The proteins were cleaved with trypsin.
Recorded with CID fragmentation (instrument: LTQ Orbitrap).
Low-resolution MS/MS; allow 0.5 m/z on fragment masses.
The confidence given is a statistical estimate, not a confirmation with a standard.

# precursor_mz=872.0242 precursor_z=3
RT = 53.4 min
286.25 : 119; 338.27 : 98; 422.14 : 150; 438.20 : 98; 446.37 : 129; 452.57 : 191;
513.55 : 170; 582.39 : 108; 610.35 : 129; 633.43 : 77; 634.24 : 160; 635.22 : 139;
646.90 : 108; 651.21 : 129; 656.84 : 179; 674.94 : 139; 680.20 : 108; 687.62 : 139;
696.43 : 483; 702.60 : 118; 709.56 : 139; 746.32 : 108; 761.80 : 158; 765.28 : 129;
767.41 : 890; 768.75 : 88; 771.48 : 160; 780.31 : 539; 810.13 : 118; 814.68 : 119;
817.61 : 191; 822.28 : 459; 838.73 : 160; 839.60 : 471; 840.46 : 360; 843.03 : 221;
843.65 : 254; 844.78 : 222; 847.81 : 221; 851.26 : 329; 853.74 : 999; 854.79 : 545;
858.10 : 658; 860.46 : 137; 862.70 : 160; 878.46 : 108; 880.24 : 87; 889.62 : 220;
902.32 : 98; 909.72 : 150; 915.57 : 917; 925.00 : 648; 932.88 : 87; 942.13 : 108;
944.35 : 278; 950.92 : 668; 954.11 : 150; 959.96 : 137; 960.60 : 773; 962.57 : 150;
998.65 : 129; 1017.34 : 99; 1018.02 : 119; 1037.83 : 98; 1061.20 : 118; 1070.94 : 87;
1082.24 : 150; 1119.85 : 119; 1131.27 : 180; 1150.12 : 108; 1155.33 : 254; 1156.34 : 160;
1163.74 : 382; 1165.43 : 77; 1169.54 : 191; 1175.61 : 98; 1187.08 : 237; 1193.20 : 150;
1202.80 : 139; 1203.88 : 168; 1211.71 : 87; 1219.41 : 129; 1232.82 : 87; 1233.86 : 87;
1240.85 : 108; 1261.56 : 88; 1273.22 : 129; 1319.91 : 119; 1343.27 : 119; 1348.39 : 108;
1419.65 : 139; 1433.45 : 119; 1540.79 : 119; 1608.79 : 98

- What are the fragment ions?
  y5 at 696.43 | y6 at 767.41 | y10 at 1219.41 | y10^2 at 610.35 | y11^2 at 674.94 | y14^2 at 847.81 | b10^2 at 634.24 | b12^2 at 780.31 | b13^2 at 853.74 | b16^2 at 959.96 | b18^2 at 1082.24 | b19^2 at 1163.74 | b15-H2O^2 at 915.57 | b16-H2O^2 at 950.92 | b20-H2O^2 at 1211.71

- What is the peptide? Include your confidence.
  ELDDYREESEEYM[Oxidation]AAADEYNR (confidence 99%)

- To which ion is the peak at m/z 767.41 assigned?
  m/z: 767.41 | Ion: y6 | Description: the last 6 residues (ADEYNR), charge 1+

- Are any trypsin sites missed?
  1 missed: after R6.

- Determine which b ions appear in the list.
  b10, b12, b13, b16, b18 and b19.

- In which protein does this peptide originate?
  Occludin (OCLN, Q16625), residues 463 to 483.